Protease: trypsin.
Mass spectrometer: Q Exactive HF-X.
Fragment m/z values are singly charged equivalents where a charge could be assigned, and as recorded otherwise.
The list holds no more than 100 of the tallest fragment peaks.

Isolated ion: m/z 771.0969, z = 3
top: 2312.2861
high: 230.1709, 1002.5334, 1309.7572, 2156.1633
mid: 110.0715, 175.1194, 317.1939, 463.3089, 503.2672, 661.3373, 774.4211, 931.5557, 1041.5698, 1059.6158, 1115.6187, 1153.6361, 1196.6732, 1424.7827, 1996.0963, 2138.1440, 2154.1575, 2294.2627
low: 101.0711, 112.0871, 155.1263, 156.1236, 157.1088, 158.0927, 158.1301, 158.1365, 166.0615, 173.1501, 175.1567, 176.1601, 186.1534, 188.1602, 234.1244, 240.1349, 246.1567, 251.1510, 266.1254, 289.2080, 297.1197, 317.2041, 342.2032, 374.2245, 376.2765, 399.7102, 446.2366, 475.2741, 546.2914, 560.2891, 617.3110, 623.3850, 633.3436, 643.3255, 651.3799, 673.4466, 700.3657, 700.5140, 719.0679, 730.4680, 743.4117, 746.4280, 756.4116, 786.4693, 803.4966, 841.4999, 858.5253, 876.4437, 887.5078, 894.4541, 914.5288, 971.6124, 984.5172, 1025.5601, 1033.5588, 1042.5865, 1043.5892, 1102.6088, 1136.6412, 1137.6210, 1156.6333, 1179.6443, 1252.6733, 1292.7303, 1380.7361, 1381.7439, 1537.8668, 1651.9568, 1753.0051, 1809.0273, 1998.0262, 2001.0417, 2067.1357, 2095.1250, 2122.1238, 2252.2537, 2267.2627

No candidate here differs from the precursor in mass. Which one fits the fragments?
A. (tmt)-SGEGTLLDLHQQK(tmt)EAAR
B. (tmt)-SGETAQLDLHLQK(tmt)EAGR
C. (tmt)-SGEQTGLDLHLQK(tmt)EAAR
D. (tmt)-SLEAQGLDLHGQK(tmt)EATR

The answer is (tmt)-SGEGTLLDLHQQK(tmt)EAAR, option A. b and y ions matched to peaks: 23 for A, 5 for B, 12 for C and 3 for D.

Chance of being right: 99%
What each peak is: y1 at 175.1194; y2 at 246.1567; y3 at 317.1939; y4 at 446.2366; y5 at 803.4966; y6 at 931.5557; y7 at 1059.6158; y8 at 1196.6732; y9 at 1309.7572; y10 at 1424.7827; y11 at 1537.8668; y14 at 1809.0273; b1 at 317.2041; b2 at 374.2245; b3 at 503.2672; b4 at 560.2891; b5 at 661.3373; b6 at 774.4211; b7 at 887.5078; b8 at 1002.5334; b9 at 1115.6187; b10 at 1252.6733; b11 at 1380.7361; y1-H2O at 157.1088; y1-NH3 at 158.0927; y5-NH3 at 786.4693; y6-NH3 at 914.5288; y7-NH3 at 1042.5865; y8-NH3 at 1179.6443; y9-NH3 at 1292.7303; b5-H2O at 643.3255; b6-H2O at 756.4116; b8-H2O at 984.5172; a1 at 289.2080; a3 at 475.2741; a5 at 633.3436; a6 at 746.4280; int LH at 251.1510; int HQ at 266.1254; int LLD at 342.2032; imm Q at 101.0711; imm H at 110.0715; imm R-NH3 at 112.0871; whole tag at 230.1709; y7-NH3 isotope at 1043.5892; b11 isotope at 1381.7439